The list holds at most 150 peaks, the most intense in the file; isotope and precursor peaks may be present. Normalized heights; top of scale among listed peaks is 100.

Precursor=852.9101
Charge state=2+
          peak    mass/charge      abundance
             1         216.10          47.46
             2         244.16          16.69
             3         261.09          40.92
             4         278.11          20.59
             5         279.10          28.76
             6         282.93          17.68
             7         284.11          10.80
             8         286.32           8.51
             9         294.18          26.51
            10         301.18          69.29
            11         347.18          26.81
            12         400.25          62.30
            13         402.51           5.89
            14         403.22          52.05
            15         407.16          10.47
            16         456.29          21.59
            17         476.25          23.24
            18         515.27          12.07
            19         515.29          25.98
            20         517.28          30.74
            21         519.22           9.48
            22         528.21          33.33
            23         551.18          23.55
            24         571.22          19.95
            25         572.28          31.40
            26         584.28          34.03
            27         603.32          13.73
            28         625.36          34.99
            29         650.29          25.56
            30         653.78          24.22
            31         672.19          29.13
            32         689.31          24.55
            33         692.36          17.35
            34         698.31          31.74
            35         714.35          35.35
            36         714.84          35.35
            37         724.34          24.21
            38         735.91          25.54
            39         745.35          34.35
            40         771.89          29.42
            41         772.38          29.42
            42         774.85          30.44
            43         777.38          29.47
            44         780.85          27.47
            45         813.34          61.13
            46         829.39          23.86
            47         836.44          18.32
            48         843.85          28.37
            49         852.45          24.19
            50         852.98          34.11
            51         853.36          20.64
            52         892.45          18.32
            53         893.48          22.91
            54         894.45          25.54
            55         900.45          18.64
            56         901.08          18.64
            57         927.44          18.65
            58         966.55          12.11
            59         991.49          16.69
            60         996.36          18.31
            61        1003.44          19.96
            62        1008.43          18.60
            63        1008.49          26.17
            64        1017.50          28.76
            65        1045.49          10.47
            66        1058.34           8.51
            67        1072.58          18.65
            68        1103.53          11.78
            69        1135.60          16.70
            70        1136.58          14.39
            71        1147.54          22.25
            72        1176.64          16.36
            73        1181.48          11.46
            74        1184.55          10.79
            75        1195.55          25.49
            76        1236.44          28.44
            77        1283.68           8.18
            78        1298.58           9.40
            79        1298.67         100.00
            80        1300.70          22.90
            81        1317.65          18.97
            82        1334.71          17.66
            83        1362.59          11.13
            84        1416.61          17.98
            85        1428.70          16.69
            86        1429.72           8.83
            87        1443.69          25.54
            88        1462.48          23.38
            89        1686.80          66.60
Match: YNEYKDLTYDVGPK
Assignment confidence: almost certain, 99%
Lower-ranked matches: none
Modified residues: none
Chemical formula: C78H113N17O26
Bonds covered: 9 of 13
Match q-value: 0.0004
Protein match: Cysteine-rich secretory protein 1 (Crisp1, Q03401)
Termini: one end was not made by the enzyme
Residues the ladder does not order: Y1-N2, L7-Y9, P13-K14
Explained peaks: y2 at 244.16 | y3 at 301.18 | y4 at 400.25 | y5 at 515.27 | y10 at 1135.60 | y11 at 1298.67 | y12^2 at 714.35 | b2 at 278.11 | b3 at 407.16 | b5 at 698.31 | b6 at 813.34 | b2-NH3 at 261.09

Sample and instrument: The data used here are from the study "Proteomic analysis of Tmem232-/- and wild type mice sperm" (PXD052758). Sample organism: Mus musculus. Protein digestion was performed with trypsin. These spectra were measured on timsTOF Pro. Peaks come from MaxQuant's processed lists, in which most multiply charged fragments are given as 1+.